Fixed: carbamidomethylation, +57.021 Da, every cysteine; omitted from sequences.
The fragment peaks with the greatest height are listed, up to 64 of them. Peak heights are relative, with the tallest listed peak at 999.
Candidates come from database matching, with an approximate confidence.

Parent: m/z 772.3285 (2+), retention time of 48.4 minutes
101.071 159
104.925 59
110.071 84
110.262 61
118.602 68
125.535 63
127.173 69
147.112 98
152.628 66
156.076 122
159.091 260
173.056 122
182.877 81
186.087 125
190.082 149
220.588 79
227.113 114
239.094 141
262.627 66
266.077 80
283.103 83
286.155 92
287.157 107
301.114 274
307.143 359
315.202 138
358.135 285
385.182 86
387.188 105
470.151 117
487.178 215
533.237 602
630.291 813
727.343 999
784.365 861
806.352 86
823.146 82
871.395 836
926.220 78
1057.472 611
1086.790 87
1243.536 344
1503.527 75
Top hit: DGQGEWSGPPPECK
Chance of being right: 0.99
Runners-up: nothing close
Chemical formula: C65H94N18O24S; Intensity explained: 76%; Backbone bonds with an ion: 11 of 13; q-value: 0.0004; Order taken from the database: D1-G2, P11-E12
Assignments: {"Q immonium": 101.071, "y1": 147.112, "W immonium": 159.091, "b2": 173.056, "internal-GQ": 186.087, "b3-H2O": 283.103, "b3": 301.114, "y2": 307.143, "b4": 358.135, "b5-NH3": 470.151, "b5": 487.178, "y4": 533.237, "y5": 630.291, "y6": 727.343, "y7": 784.365, "y8": 871.395, "y9": 1057.472, "y11": 1243.536}

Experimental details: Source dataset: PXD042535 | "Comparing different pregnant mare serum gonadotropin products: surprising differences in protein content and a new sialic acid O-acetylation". This one is from Equus caballus. Peptides were produced with trypsin as the protease. Spectra were acquired on Q Exactive.